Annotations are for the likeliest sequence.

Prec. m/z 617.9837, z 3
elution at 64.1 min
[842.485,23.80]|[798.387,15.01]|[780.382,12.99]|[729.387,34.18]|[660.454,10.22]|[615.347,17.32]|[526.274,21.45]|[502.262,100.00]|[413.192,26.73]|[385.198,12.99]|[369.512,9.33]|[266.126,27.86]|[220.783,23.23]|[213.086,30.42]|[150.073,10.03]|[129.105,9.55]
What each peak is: 502.262 [y4]; 615.347 [y5]; 729.387 [y6]; 842.485 [y7]; 266.126 [b3]; 413.192 [b4]; 526.274 [b5]; 798.387 [b8]; 780.382 [b8-H2O]; 385.198 [a4]; 213.086 [internal-PD]
First choice: GAHFIGTNPDLNIPTER (prob. 0.99)
Monoisotopic mass: 1850.9275 Da
Bond coverage: 8 of 16
Source protein: Hydrolase, haloacid dehalogenase-like family protein (SPD_1238, A0A0H2ZP43)
Species: Streptococcus pneumoniae

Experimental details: Species in the dataset: Streptococcus pneumoniae TIGR4 and Streptococcus pneumoniae D39. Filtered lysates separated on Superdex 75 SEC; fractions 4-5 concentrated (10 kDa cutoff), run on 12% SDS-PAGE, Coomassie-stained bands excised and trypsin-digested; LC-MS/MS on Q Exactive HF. Sample details: strain: D39; genotype: wild type; material: cell lysate; extract: size-exclusion fractions 4-5, >10 kDa, SDS-PAGE band. Protein digestion was performed with trypsin. Instrument: Q Exactive HF (fragmentation by HCD).